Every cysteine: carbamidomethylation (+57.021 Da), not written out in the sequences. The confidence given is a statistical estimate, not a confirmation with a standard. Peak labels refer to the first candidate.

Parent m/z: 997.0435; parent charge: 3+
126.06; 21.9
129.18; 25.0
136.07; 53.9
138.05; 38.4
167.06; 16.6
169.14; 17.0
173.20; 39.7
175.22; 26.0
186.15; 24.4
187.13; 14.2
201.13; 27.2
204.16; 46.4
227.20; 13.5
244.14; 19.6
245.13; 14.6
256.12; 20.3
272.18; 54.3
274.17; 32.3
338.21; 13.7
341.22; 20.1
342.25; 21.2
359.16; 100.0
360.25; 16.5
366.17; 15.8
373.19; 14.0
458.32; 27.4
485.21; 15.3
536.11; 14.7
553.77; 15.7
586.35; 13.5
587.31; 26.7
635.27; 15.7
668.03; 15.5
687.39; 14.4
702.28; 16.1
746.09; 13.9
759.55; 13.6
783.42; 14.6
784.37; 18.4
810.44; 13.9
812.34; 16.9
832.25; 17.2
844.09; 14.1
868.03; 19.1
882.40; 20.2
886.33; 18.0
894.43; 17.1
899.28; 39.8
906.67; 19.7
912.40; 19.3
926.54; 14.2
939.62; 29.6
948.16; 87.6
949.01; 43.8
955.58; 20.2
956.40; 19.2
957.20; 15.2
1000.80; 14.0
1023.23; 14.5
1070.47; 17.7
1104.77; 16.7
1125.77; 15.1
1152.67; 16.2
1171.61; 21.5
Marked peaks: none
Interpretation: unassigned
Precursor neutral mass: 2988.109 Da

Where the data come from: Sample from Homo sapiens. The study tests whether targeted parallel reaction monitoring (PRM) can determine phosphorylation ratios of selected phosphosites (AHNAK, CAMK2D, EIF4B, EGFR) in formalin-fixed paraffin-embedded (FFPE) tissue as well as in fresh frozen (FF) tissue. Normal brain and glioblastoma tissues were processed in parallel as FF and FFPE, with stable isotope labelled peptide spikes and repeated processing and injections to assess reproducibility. Sample details: material: fresh frozen brain tissue; clinical group: normal brain. Acquisition instrument: Orbitrap Fusion Lumos. Fragment tolerance: 0.5 m/z.